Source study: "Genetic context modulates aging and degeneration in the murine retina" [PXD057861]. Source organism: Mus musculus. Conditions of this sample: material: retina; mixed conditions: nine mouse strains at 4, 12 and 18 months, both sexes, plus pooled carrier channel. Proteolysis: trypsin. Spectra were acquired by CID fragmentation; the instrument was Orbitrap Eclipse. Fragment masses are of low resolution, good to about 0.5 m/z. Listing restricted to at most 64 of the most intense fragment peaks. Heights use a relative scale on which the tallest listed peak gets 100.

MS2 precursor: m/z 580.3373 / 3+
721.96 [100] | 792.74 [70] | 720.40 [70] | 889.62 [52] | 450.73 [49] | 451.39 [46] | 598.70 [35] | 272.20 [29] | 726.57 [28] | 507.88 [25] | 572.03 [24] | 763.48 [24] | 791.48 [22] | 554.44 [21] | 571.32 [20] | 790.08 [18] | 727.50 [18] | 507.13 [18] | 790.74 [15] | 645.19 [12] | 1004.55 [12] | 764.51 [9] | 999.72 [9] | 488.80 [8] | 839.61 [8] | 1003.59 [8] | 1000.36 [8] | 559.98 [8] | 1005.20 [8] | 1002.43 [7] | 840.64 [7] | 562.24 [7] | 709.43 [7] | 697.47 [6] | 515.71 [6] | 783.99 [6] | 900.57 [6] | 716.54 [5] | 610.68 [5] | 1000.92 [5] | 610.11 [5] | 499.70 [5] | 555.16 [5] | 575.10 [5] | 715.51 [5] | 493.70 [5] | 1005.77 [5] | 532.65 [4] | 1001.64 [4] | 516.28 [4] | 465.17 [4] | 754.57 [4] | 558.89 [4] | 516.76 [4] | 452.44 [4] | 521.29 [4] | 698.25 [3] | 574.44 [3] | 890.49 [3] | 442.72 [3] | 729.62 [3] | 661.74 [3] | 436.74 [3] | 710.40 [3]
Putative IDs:
1) (tmtpro)-SEIEHLQFK(tmtpro) | secure, 98%
Mods: a TMTpro tag on the N-terminus and a TMTpro tag on K9
Molecular formula: C67[13C]14H129N15[15N]4O22
Mass error: -0.6 ppm
Organism: Mus musculus
Precursor neutral mass: 1737.990 Da
Order taken from the database: S1-E2, I3-E4
Interpreted peaks: [(450.73, "b(5)++"), (451.39, "y(1)+"), (452.44, "y(1)+ 13C"), (507.13, "b(6)++"), (521.29, "b(2)+"), (571.32, "b(7)++"), (610.11, "y(7)++"), (645.19, "b(8)++"), (709.43, "y(3)-NH3+"), (710.40, "y(3)-NH3+ 13C"), (726.57, "y(3)+"), (763.48, "b(4)+"), (764.51, "b(4)+ 13C"), (839.61, "y(4)+"), (900.57, "b(5)+")]